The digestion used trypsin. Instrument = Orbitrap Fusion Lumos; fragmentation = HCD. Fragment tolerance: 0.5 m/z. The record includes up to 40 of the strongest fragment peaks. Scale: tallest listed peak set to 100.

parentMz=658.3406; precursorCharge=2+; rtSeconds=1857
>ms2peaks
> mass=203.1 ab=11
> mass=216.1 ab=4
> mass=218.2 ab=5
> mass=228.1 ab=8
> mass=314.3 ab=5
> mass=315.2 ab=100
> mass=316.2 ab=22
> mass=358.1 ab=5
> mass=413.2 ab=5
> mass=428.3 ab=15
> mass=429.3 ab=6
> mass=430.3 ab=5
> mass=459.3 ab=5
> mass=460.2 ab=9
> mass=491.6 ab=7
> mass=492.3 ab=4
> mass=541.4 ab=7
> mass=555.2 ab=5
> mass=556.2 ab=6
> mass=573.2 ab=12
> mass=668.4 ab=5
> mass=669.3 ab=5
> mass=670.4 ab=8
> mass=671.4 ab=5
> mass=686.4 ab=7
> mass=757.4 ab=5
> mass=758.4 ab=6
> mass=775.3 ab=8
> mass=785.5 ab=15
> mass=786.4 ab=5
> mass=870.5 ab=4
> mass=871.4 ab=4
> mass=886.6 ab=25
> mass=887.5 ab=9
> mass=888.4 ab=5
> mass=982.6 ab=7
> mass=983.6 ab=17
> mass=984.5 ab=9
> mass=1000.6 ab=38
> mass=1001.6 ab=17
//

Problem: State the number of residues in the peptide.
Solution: Residues: 12.

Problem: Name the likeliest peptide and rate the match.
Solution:
  SDINTDEIIPAK (99%)

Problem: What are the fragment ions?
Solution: 218.2 = y2; 315.2 = y3; 428.3 = y4; 541.4 = y5; 670.4 = y6; 785.5 = y7; 886.6 = y8; 1000.6 = y9; 203.1 = b2; 316.2 = b3; 430.3 = b4; 775.3 = b7; 888.4 = b8; 982.6 = y9-H2O; 413.2 = b4-NH3; 757.4 = b7-H2O; 758.4 = b7-NH3; 870.5 = b8-H2O; 983.6 = b9-H2O or y9-NH3; 429.3 = y4 13C; 786.4 = y7 13C; 887.5 = y8 13C

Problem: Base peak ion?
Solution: mz=315.2; ion=y3; description=the last 3 residues (PAK), charge 1+

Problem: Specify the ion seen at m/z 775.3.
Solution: You are looking at b7 at m/z 775.3, which corresponds to the first 7 residues (SDINTDE), charge 1+.

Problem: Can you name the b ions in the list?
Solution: b2, b3, b4, b7 and b8.